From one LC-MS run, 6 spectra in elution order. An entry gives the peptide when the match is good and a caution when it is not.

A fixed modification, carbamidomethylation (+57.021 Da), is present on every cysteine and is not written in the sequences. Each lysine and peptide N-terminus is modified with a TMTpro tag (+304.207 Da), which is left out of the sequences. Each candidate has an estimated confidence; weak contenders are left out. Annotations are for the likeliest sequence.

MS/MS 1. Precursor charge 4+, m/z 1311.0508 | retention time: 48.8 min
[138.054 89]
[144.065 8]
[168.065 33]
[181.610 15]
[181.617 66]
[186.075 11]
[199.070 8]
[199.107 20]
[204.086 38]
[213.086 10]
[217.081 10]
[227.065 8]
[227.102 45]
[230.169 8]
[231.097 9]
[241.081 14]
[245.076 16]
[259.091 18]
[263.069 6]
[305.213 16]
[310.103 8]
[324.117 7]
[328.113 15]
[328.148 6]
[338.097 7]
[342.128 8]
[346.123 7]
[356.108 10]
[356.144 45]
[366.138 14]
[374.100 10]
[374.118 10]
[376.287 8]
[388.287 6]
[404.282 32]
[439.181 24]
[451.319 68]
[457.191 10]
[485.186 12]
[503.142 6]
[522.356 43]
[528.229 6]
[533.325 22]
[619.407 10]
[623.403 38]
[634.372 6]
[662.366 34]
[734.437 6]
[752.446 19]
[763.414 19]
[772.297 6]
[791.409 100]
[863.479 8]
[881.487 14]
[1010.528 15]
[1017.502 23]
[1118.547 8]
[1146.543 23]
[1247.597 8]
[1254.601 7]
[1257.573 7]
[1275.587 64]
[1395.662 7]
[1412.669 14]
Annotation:
451.319 → y1
522.356 → y2
623.403 → y3
752.446 → y4
881.487 → y5
1010.528 → y6
1254.601 → y8
1412.669 → y10
404.282 → b1
533.325 → b2
662.366 → b3
791.409 → b4
1017.502 → b6
1146.543 → b7
1275.587 → b8
734.437 → y4-H2O
863.479 → y5-H2O
1257.573 → b8-H2O
376.287 → a1
634.372 → a3
763.414 → a4
1118.547 → a7
1247.597 → a8
199.070 → internal-DT-H2O
199.107 → internal-EP-CO
213.086 → internal-ET-H2O
217.081 → internal-DT
227.065 → internal-ED-H2O
227.102 → internal-EP
231.097 → internal-ET
241.081 → internal-EE-H2O
245.076 → internal-ED
259.091 → internal-EE
263.069 → internal-M[+15.9949]D
328.113 → internal-EDT-H2O
346.123 → internal-EDT
356.108 → internal-EDE-H2O
356.144 → internal-EEP
374.118 → internal-EDE
457.191 → internal-PEET
485.186 → internal-EEEP
528.229 → internal-PEETA
305.213 → tag ion
Peptide: VEEEPEEEPEETAEDTTEDTEQDEDEEM[+15.9949]DVGTDEEEETAK, probability 90%
Neutral mass: 5240.174 Da; Stretches of unproven order: P5-E6, P9-V30, G31-T32, D33-E34

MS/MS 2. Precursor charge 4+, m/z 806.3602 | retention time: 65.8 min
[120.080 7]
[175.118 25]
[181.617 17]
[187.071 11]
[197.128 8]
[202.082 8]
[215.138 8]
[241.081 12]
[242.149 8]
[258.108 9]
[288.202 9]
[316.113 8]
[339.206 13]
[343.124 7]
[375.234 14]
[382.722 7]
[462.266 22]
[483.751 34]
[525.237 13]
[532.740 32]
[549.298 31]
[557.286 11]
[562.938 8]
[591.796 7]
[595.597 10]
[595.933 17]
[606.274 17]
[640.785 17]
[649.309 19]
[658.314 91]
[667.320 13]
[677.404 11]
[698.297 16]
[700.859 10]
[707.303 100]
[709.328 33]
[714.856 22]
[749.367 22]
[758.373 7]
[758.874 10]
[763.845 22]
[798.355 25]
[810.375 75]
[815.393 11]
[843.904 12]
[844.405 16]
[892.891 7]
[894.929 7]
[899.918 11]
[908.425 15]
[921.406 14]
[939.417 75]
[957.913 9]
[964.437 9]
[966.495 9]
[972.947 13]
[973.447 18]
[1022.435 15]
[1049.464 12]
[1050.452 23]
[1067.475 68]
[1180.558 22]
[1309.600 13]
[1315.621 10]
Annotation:
175.118 → y1
288.202 → y2
375.234 → y3
462.266 → y4
549.298 → y5
709.328 → y6
810.375 → y7
939.417 → y8
1067.475 → y9
1180.558 → y10
1309.600 → y11
532.740 → b6++
606.274 → b7++
707.303 → b9++
763.845 → b10++
892.891 → b13++
921.406 → y8-H2O
1049.464 → y9-H2O
1050.452 → y9-NH3
525.237 → y9-H2O++
677.404 → b3-H3PO4
339.206 → b3-H3PO4++
844.405 → b4-H2O
382.722 → b4-H3PO4++
966.495 → b6-H3PO4
483.751 → b6-H3PO4++
557.286 → b7-H3PO4++
640.785 → b8-H2O++
1315.621 → b9-H3PO4
658.314 → b9-H3PO4++
698.297 → b9-H2O++
714.856 → b10-H3PO4++
758.373 → b11-H3PO4++
798.355 → b11-H2O++
815.393 → b12-H3PO4++
843.904 → b13-H3PO4++
908.425 → b14-H3PO4++
972.947 → b15-H3PO4++
187.071 → internal-GE
202.082 → internal-SN
242.149 → internal-LQ
258.108 → internal-QE
316.113 → internal-GEE
120.080 → F immonium
758.874 → b11-H3PO4++ isotope
973.447 → b15-H3PO4++ isotope
Peptide: RFS[+79.9663]SSDFSDLSNGEELQETCSSSLR, probability 90% or RFSS[+79.9663]SDFSDLSNGEELQETCSSSLR, probability 5%
Neutral mass: 3221.412 Da; Stretches of unproven order: R1-D6, S8-D9, S11-G13

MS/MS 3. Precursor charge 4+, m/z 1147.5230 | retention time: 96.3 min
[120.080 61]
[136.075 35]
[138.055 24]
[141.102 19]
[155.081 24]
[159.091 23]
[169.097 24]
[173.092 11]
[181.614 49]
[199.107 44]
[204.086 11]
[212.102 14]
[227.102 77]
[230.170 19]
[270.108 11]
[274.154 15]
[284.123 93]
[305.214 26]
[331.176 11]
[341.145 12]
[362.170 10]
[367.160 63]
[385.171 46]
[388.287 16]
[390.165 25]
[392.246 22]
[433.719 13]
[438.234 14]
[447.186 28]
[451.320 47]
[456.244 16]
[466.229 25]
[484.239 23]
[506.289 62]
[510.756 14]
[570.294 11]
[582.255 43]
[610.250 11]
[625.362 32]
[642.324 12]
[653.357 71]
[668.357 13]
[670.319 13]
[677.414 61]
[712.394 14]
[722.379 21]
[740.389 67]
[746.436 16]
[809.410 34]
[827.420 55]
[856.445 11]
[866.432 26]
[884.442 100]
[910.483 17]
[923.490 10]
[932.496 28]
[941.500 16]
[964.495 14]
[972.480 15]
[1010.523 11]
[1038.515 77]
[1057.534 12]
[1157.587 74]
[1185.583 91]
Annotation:
451.320 → y1
677.414 → y3
392.246 → b1
506.289 → b2
653.357 → b3
740.389 → b4
827.420 → b5
884.442 → b6
1038.515 → b8
1185.583 → b9
746.436 → y4-H3PO4
722.379 → b4-H2O
809.410 → b5-H2O
866.432 → b6-H2O
625.362 → a3
712.394 → a4
856.445 → a6
1010.523 → a8
1157.587 → a9
141.102 → internal-PA-CO
155.081 → internal-GP
169.097 → internal-PA
199.107 → internal-PE-CO
212.102 → internal-GPG
227.102 → internal-PE
284.123 → internal-PAD
385.171 → internal-PADT
390.165 → internal-PEY
447.186 → internal-PEYG
484.239 → internal-PADTV
610.250 → internal-PEYGY
670.319 → internal-PADTVW
120.080 → F immonium
136.075 → Y immonium
159.091 → W immonium
305.214 → tag ion
Peptide: SNFSSGPGFPEYGYPADTVWPAM[+15.9949]EQVSSRPT[+79.9663]S[+79.9663]PEK, probability 20% or SNFSSGPGFPEYGYPADTVWPAM[+15.9949]EQVS[+79.9663]SRPTS[+79.9663]PEK, probability 20% or SNFSSGPGFPEYGYPADTVWPAM[+15.9949]EQVSS[+79.9663]RPTS[+79.9663]PEK, probability 15% or SNFSSGPGFPEY[+79.9663]GYPADTVWPAM[+15.9949]EQVSSRPTS[+79.9663]PEK, probability 10%
Neutral mass: 4586.063 Da

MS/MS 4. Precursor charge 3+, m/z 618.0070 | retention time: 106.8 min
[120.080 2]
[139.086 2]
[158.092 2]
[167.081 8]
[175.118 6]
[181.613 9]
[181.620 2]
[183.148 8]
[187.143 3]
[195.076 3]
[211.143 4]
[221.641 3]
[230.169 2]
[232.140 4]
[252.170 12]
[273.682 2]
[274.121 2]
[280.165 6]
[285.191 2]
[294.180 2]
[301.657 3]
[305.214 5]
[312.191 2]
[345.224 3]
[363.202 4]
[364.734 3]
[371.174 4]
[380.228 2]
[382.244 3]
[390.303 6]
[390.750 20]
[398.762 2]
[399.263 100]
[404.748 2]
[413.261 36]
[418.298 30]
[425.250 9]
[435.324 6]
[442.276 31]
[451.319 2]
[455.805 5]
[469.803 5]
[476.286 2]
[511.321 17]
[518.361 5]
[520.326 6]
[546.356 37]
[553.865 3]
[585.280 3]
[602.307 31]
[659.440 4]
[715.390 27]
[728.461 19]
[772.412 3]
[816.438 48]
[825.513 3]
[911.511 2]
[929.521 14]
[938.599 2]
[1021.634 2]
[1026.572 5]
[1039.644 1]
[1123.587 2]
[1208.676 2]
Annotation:
175.118 → y1
232.140 → y2
345.224 → y3
442.276 → y4
221.641 → y4++
602.307 → y5
301.657 → y5++
715.390 → y6
816.438 → y7
929.521 → y8
1026.572 → y9
418.298 → b1
546.356 → b2
659.440 → b3
158.092 → y1-NH3
425.250 → y4-NH3
585.280 → y5-NH3
911.511 → y8-H2O
1208.676 → y11-H3PO4
728.461 → b4-H3PO4
825.513 → b5-H3PO4
938.599 → b6-H3PO4
1039.644 → b7-H3PO4
390.303 → a1
518.361 → a2
183.148 → internal-PL-CO
211.143 → internal-PL
274.121 → internal-LC
294.180 → internal-PLT-H2O
312.191 → internal-PLT
371.174 → internal-LCP
305.214 → tag ion
Peptide: LQLS[+79.9663]PLTLCPLGR, probability 99%
Neutral mass: 1850.999 Da; Stretches of unproven order: none

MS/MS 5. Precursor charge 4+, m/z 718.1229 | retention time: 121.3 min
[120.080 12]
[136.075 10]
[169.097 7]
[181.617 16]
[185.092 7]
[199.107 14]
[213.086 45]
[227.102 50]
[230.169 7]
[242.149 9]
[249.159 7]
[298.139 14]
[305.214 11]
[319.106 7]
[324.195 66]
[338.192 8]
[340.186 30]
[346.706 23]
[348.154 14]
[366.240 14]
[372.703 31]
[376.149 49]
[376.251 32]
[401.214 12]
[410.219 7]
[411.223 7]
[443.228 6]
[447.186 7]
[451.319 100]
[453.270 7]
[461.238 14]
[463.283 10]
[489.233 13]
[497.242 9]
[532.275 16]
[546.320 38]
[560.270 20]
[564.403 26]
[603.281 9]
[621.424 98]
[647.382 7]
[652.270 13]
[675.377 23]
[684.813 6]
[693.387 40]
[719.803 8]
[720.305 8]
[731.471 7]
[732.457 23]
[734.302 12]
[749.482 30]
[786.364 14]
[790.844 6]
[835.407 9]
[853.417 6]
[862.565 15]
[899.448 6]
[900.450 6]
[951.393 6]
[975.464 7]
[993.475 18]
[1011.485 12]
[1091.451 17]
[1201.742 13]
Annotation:
451.319 → y1
564.403 → y2
621.424 → y3
749.482 → y4
862.565 → y5
1201.742 → y8
376.251 → b1
463.283 → b2
951.393 → b5
731.471 → y4-H2O
732.457 → y4-NH3
546.320 → b3-H3PO4
693.387 → b4-H3PO4
853.417 → b5-H3PO4
1011.485 → b7-H3PO4
1091.451 → b7-H2O
169.097 → internal-AP
185.092 → internal-PD-CO
199.107 → internal-TP
213.086 → internal-PD
227.102 → internal-PE
242.149 → internal-LQ
298.139 → internal-APE
319.106 → internal-CGT
340.186 → internal-PEI
376.149 → internal-PDY
411.223 → internal-IAPE
453.270 → internal-PEIL
489.233 → internal-PDYI
560.270 → internal-PDYIA
120.080 → F immonium
136.075 → Y immonium
305.214 → tag ion
Peptide: AST[+79.9663]FCGTPDYIAPEILQGLK, probability 90% or AS[+79.9663]TFCGTPDYIAPEILQGLK, probability 5%
Neutral mass: 2868.462 Da; Stretches of unproven order: T3-C5, G6-A12, P13-I15

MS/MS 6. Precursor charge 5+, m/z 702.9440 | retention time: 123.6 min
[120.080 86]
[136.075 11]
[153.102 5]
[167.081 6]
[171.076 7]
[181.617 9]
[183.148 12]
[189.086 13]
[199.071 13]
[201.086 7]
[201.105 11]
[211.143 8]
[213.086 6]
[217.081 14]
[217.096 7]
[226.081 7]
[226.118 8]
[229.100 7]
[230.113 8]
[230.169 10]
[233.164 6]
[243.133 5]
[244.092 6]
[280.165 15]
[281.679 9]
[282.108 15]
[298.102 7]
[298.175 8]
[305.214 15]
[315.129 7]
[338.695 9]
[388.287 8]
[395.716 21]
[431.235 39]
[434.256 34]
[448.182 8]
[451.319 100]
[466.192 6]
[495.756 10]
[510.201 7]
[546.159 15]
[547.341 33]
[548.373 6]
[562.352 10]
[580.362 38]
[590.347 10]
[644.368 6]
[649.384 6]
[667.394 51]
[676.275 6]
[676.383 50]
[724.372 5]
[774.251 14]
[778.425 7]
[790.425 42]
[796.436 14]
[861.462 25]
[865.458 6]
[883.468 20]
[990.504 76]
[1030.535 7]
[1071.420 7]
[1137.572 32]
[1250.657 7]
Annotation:
451.319 → y1
580.362 → y2
667.394 → y3
796.436 → y4
883.468 → y5
1030.535 → y6
434.256 → b1
547.341 → b2
676.383 → b3
790.425 → b4
861.462 → b5
990.504 → b6
1137.572 → b7
1250.657 → b8
562.352 → y2-H2O
281.679 → y2-H2O++
649.384 → y3-H2O
778.425 → y4-H2O
865.458 → y5-H2O
183.148 → internal-IP-CO
189.086 → internal-SE-CO
199.071 → internal-SE-H2O
201.086 → internal-AE
201.105 → internal-PM-CO
211.143 → internal-IP
213.086 → internal-PD
217.081 → internal-SE
226.081 → internal-EN-H2O
229.100 → internal-PM
230.113 → internal-SAA
243.133 → internal-LE
244.092 → internal-EN
280.165 → internal-SPL-H2O
298.175 → internal-SPL
315.129 → internal-ENA
120.080 → F immonium
305.214 → tag ion
Peptide: ELENAEFIPMPDS[+79.9663]PSPLSAAFSESEK, probability 45% or ELENAEFIPMPDSPS[+79.9663]PLSAAFSESEK, probability 40% or ELENAEFIPMPDSPSPLS[+79.9663]AAFSESEK, probability 10%
Neutral mass: 3509.684 Da

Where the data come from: Species sampled: Homo sapiens. Conditions of this sample: strain: RPE1; material: cells; tmt mix: wild type and Cdh1 mutant, barasertib and untreated. Digested with trypsin. The mass spectrometer used was Orbitrap Eclipse, with HCD as the fragmentation method.